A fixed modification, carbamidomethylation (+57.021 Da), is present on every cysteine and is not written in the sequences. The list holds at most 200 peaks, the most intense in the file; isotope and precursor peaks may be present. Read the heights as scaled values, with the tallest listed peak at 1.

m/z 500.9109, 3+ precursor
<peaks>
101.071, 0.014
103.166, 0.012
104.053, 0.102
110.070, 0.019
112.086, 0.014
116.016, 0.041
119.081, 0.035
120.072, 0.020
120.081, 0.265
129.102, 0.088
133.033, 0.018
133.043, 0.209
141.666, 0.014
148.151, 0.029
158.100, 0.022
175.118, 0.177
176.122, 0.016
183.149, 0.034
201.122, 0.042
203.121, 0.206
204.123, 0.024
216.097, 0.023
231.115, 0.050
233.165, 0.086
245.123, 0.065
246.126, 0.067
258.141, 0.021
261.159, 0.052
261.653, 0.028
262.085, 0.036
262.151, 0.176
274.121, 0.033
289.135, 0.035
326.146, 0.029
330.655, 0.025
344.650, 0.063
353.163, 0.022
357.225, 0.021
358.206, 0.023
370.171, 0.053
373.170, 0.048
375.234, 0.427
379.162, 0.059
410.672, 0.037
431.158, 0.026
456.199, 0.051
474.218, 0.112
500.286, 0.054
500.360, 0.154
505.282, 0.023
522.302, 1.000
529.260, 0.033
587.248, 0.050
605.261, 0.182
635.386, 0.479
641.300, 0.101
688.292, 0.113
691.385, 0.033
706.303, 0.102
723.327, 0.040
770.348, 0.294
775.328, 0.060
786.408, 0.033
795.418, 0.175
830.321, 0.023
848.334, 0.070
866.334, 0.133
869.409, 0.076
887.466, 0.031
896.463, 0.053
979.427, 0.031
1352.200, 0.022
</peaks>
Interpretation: KEDTMTCLFLSR
Probability correct: 99%
Modified residues: only the fixed ones
Elemental formula: C63H105N17O21S2
Calculated monoisotopic mass: 1499.7112 Da
Precursor mass error: -0.2 ppm
Intensity explained: 70%
Bonds covered: 10 of 11
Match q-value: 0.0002
What each peak is: 104.05 (M immonium) | 112.09 (R-NH3 immonium) | 120.08 (F immonium) | 133.04 (C(cam) immonium) | 175.12 (y1) | 176.12 (y1 isotope) | 201.12 (int. LS) | 233.17 (int. LF-CO) | 245.12 (y2-NH3) | 246.13 (int. CL-CO) | 258.14 (b2) | 261.16 (int. LF) | 261.65 (y4++) | 262.09 (int. TC) | 262.15 (y2) | 274.12 (int. CL) | 344.65 (b6-H2O++) | 357.23 (y3-H2O) | 358.21 (y3-NH3) | 373.17 (b3) | 375.23 (y3) | 474.22 (b4) | 505.28 (y4-NH3) | 522.30 (y4) | 587.25 (b5-H2O) | 605.26 (b5) | 635.39 (y5) | 688.29 (b6-H2O) | 706.30 (b6) | 795.42 (y6) | 848.33 (b7-H2O) | 866.33 (b7) | 896.46 (y7) | 979.43 (b8)

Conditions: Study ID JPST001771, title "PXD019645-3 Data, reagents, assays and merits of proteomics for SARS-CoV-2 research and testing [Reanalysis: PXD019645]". The digest was prepared with trypsin. The mass spectrometer was Orbitrap Fusion Lumos.